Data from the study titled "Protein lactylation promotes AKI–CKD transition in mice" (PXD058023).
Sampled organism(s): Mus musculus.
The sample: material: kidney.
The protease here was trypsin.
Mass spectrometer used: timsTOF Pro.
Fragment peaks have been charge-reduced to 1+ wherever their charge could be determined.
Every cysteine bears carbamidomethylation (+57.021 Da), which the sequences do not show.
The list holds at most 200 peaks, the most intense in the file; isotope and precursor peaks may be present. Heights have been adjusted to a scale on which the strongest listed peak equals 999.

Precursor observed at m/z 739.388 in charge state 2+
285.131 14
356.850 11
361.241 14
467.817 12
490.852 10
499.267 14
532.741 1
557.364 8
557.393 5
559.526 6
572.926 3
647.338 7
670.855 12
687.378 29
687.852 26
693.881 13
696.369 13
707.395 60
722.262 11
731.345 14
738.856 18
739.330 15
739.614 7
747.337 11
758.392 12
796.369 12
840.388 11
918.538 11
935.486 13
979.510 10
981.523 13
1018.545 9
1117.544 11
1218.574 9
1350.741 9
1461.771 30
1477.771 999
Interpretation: HFK(hib)SM(ox)STPVTLK
Certainty: tentative, 40%
Other candidates: other - tentative, 60%
Measured neutral mass: 1476.761 Da
Assignments:
361.241 → y3
557.364 → y5
979.510 → y9
670.855 → y11^2
285.131 → b2
499.267 → b3
1117.544 → b9
1218.574 → b10
1477.771 → precursor